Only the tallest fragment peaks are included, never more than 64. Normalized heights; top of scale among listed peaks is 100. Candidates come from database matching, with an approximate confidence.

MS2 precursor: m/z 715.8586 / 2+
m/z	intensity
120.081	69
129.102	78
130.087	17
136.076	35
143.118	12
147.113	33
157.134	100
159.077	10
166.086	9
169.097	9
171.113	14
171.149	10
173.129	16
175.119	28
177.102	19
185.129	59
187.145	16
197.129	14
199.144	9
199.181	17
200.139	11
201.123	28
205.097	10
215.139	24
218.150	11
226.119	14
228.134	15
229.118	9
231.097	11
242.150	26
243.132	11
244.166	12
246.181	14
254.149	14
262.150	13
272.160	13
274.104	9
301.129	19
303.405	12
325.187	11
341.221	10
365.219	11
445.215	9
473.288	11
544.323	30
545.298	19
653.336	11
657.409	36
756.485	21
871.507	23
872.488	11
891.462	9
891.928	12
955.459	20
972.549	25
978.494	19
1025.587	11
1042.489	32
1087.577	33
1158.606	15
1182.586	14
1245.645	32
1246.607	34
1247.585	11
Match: ALGFSSDM[+15.9949]LQFAK, probability 90%
Molecular formula: C64H99N15O20S | Mass error: +8.0 ppm | Intensity explained: 41% | Backbone bonds with an ion: 7 of 12 | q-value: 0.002 | Taxon: Stylophora pistillata | Residues the ladder does not order: A1-L2, S6-Q10
Interpreted peaks: Imm-F (120.081), y1-H2O (129.102), y1-NH3 (130.087), y1 (147.113), a2 (157.134), b2 (185.129), y2-H2O (200.139), y2-NH3 (201.123), y2 (218.150), b3 (242.150), y3 (365.219), y8-CH4SO (891.462), y8 (955.459), y9-CH4SO (978.494), y9 (1042.489), y11-CH4SO (1182.586)
Apparently also in the isolation window: ALSADTDVIANALR (2+, m/z 715.39): y1 (175.119), b3 (272.160), y5 (544.323), y6 (657.409), y9 (972.549), y10 (1087.577), y11 (1158.606), y12 (1245.645)

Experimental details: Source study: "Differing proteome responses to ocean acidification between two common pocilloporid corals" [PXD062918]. The sample was sourced from Stylophora pistillata. Sample conditions: material: whole body tissue; treatment: seawater pCO2 ~480 ppm (control); time: 62 days; medium: seawater at 28 C; method: Q Exactive HF, label-free. Proteolysis: trypsin. Fragmentation was done with HCD.